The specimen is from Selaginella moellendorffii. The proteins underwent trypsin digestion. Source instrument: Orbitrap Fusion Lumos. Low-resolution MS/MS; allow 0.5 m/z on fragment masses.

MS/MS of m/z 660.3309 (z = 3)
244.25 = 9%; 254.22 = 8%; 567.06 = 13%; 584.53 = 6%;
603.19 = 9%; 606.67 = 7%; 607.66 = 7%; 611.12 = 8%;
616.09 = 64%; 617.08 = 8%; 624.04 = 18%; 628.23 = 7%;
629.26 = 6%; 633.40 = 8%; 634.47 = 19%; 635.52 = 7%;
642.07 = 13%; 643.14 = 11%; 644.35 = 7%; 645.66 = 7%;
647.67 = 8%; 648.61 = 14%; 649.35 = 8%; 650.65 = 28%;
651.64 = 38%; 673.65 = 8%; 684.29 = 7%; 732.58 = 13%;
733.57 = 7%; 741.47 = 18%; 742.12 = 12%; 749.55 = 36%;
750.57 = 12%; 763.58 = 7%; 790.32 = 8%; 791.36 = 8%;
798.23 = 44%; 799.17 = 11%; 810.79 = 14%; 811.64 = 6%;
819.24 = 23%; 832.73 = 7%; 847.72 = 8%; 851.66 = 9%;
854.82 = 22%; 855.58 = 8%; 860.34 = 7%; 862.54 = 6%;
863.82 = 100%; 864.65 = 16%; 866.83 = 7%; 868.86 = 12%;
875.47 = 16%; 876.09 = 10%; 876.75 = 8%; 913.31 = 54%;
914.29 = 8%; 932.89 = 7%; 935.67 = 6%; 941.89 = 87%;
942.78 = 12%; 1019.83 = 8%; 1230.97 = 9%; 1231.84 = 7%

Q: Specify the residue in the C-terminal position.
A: Residue: lysine (K).

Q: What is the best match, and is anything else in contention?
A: PGVMINHPNGDNVYAGVPK (very high)

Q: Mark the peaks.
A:
- y16 2+, 863.82
- y18 2+, 941.89
- y12 2+, 616.09
- y17 2+, 913.31
- y15 2+, 798.23
- b7, 749.55
- b16 2+, 819.24
- y6, 634.47
- y14 2+, 741.47
- b12 2+, 624.04
- b11 2+, 567.06
- b17 2+, 868.86
- b7 isotope, 750.57
- y2, 244.25
- b15 2+, 790.32
- y8, 847.72
- b13 2+, 673.65
- b3, 254.22
- y18 3+, 628.23
- y6 isotope, 635.52
- y13 2+, 684.29

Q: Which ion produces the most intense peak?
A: The ion y16 2+ accounts for m/z 863.82: the last 16 residues (MINHPNGDNVYAGVPK), charge 2+.

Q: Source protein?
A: Legumain prodomain domain-containing protein (SELMODRAFT_75074, D8QP71), residues 101 to 119.

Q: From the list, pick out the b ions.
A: b3, b7, b11, b12, b13, b15, b16 and b17.